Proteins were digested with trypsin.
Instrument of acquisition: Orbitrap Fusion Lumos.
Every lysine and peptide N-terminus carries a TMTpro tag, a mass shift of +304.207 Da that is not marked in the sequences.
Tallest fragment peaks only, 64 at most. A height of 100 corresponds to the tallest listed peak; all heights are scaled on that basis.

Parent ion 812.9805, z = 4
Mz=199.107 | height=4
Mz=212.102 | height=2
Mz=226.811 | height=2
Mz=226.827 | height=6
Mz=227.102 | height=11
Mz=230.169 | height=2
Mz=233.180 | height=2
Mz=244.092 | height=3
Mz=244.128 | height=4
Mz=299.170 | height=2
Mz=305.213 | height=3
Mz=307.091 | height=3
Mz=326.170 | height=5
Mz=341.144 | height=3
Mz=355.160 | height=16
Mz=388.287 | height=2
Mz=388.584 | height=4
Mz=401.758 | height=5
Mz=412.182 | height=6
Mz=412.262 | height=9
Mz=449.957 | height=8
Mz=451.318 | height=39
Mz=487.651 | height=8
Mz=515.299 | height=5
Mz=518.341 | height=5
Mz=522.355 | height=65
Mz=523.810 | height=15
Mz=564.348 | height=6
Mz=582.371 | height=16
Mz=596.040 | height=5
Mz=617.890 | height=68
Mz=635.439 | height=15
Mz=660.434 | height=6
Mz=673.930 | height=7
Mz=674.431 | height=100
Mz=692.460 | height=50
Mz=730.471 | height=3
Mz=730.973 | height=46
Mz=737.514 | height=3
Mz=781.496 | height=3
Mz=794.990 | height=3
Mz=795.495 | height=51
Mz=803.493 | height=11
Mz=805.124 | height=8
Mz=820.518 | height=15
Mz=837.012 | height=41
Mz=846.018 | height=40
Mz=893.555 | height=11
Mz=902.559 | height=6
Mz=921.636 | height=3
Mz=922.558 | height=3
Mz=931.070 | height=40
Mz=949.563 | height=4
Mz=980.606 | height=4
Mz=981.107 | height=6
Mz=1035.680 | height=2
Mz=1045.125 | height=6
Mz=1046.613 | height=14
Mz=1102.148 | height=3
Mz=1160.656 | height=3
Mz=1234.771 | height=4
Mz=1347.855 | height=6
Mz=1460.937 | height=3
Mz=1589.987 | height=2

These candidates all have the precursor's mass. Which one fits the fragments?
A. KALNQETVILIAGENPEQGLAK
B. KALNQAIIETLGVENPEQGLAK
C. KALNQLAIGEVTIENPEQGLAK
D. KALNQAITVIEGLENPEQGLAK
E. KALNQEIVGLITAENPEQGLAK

The answer is B.

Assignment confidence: almost certain
Peaks accounted for: 674.431 is b7++; 617.890 is b6++; 522.355 is y2; 795.495 is b9++; 692.460 is y4; 730.973 is b8++; 837.012 is b10-H2O++; 931.070 is b12++; 846.018 is b10++; 451.318 is y1; 582.371 is b5++; 355.160 is internal-PEQ; 635.439 is y3; 820.518 is y5; 523.810 is y7++; 1046.613 is y7; 227.102 is internal-PE; 893.555 is b11-H2O++; 803.493 is y5-NH3; 902.559 is b11++; 981.107 is b13++ isotope; 412.182 is internal-PEQG; 1045.125 is b14++; 1347.855 is b7; 515.299 is y7-NH3++; 518.341 is b4++; 1234.771 is b6; 949.563 is y6; 980.606 is b13++; 199.107 is internal-PE-CO; 1102.148 is b15++; 922.558 is b12-NH3++; 921.636 is b3; 1160.656 is y8; 1460.937 is b8; 341.144 is internal-ENP; 305.213 is intact tag; 244.092 is internal-EN; 737.514 is b1; 212.102 is internal-NP; 1035.680 is b4; 299.170 is internal-ALN; 1589.987 is b9